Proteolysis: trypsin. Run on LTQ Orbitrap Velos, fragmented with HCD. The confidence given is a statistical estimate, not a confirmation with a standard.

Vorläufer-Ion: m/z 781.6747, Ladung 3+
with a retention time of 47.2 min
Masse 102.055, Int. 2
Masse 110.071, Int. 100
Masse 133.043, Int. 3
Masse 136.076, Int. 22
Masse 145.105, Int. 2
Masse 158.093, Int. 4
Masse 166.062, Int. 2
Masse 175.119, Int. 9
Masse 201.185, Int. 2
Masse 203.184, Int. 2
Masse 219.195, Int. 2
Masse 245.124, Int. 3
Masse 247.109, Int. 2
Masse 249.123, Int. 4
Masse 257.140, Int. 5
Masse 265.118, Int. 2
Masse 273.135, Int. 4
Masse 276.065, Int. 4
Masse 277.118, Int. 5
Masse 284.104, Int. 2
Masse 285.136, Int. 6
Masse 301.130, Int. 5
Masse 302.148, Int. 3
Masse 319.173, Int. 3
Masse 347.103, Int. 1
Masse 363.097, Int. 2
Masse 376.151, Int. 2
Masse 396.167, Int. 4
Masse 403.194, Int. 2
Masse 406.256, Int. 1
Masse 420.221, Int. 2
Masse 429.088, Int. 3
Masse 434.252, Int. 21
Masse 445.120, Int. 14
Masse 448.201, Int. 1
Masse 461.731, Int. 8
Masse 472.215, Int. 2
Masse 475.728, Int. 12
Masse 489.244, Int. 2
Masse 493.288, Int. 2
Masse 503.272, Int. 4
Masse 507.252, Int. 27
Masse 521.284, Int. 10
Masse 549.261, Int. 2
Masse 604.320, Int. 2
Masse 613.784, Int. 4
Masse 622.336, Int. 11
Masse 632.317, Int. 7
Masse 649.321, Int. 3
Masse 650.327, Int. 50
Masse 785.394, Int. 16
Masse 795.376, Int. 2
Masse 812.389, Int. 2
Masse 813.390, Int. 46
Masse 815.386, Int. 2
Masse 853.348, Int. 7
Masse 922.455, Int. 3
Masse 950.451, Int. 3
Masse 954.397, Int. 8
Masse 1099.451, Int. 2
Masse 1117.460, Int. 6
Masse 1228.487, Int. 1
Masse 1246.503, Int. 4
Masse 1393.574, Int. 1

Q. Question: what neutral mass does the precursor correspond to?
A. Computed: 2342.002 Da. Method: (m/z − 1.00728) × 3.

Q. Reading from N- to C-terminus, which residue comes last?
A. Arginine, R.

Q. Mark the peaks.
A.
175.12: y1
319.17: y3
420.22: y4
507.25: y5
853.35: y8
954.40: y9
1117.46: y10
1246.50: y11
1393.57: y12
434.25: b1
521.28: b2
650.33: b3
813.39: b4
950.45: b5
475.73: b5++
549.26: b6++
613.78: b7++
158.09: y1-NH3
245.12: y2-NH3
302.15: y3-NH3
403.19: y4-NH3
489.24: y5-H2O
1099.45: y10-H2O
1228.49: y11-H2O
503.27: b2-H2O
632.32: b3-H2O
795.38: b4-H2O
406.26: a1
493.29: a2
622.34: a3
785.39: a4
922.46: a5
247.11: internal-YT-H2O
249.12: internal-FE-CO
257.14: internal-HF-CO
265.12: internal-YT
273.14: internal-YH-CO
276.07: internal-C(cam)D
277.12: internal-FE
285.14: internal-HF
301.13: internal-YH
347.10: internal-AC(cam)D
363.10: internal-C(cam)DS
448.20: internal-YHF
102.06: imm E
110.07: imm H
133.04: imm C(cam)
136.08: imm Y

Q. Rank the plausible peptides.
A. (itraq8)-ESEYHFEYTAC(cam)DSTGSR
Probability correct: 99%

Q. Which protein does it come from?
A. Endosome-lysosome associated apoptosis and autophagy regulator 1 (Elapor1, F1MAB2, Rattus norvegicus), residues 51 to 67 (other genes whose proteins hold it: 1).

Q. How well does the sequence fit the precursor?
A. The m/z should be 781.6761 in theory, so the error is -1.8 ppm.

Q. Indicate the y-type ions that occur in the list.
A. y1, y3, y4, y5, y8, y9, y10, y11 and y12.